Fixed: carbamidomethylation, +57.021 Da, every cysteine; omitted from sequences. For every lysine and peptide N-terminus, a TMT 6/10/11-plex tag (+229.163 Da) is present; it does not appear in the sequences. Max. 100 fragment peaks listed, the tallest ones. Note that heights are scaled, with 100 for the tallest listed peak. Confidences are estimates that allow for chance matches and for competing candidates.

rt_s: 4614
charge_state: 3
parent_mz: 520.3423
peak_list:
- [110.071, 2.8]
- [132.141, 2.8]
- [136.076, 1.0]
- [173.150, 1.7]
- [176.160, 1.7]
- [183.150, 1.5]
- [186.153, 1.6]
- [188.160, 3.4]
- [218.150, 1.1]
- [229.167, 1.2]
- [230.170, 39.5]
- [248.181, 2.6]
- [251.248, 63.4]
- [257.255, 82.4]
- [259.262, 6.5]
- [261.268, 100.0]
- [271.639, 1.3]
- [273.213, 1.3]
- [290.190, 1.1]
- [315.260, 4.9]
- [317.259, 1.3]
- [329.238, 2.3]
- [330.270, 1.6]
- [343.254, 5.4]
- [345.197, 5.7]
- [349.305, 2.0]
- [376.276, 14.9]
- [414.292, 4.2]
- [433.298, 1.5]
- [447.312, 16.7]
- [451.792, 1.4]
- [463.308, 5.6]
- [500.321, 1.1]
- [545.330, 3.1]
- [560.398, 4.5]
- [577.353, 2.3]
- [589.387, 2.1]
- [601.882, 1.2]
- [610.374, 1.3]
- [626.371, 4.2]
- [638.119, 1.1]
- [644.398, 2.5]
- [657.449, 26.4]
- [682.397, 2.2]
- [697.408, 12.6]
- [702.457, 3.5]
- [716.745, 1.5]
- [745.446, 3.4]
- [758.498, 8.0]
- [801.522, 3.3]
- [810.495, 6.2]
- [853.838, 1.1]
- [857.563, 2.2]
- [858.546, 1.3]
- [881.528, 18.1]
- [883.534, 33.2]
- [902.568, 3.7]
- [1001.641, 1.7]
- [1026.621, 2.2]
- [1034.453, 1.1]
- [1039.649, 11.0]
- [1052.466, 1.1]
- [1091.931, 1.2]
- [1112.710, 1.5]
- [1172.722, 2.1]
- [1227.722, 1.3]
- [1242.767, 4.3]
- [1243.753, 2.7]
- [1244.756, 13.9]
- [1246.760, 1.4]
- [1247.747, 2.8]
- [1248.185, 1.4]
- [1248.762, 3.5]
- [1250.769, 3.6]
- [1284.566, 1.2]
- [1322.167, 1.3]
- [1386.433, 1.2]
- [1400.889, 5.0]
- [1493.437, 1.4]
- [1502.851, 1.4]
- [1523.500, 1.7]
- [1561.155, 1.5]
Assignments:
* 376.276 = y1 +K
* 447.312 = y2 +A
* 560.398 = y3 +I
* 657.449 = y4 +P
* 758.498 = y5 +T
* 857.563 = y6 +V
* 345.197 = b1 +D
* 702.457 = b2 +K
* 801.522 = b3 +V
* 902.568 = b4 +T
* 451.792 = b4++
* 500.321 = b5++ +P
* 1112.710 = b6 +I
* 230.170 = cleaved tag
Best match: DKVTPIAK (99%)
PTMs: only the fixed ones
Chemical formula: C63[13C]12H130N13[15N]3O18
Matched intensity: 22%
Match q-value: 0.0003
Observed mass: 1558.005 Da
Order not shown by the fragments: none

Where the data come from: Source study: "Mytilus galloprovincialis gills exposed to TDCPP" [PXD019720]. Species of origin: Mytilus galloprovincialis. The sample: run type: fraction series; material: gills; mixed conditions: control, solvent control (acetone) and TDCPP 10 µg/L at 7 and 28 days; extract: high pH reversed-phase peptide fraction; fraction: fraction 6. Proteins were subjected to digestion with trypsin. Data acquired on LTQ Orbitrap Elite.